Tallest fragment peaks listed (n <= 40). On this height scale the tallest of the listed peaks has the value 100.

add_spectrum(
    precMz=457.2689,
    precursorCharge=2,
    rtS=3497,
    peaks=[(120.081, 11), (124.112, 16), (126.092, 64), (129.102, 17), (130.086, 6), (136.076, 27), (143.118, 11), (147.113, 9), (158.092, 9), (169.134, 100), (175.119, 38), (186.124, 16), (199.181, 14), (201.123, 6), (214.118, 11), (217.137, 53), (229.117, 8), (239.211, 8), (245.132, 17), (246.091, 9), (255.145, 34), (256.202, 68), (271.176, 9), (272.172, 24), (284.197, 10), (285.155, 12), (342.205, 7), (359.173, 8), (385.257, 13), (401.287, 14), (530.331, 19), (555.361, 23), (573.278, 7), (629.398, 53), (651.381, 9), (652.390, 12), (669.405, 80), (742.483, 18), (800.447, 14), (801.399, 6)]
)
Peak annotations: 175.119: y1 | 272.172: y2 | 385.257: y3 | 555.361: y5 | 669.405: y6 | 800.447: y7 | 245.132: b2 | 359.173: b3 | 158.092: y1-NH3 | 255.145: y2-NH3 | 217.137: a2 | 284.197: VAL internal | 285.155: NVA internal
Proposed peptides:
1. LMNVALPR - 99%
Modified residues: none; Elemental formula: C40H72N12O10S; Share of listed intensity explained: 38%; Bonds covered: 6 of 7; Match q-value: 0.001

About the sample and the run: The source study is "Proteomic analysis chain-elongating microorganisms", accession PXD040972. The digesting enzyme was trypsin. The peptide ions were fragmented by HCD; the mass spectrometer was Q Exactive.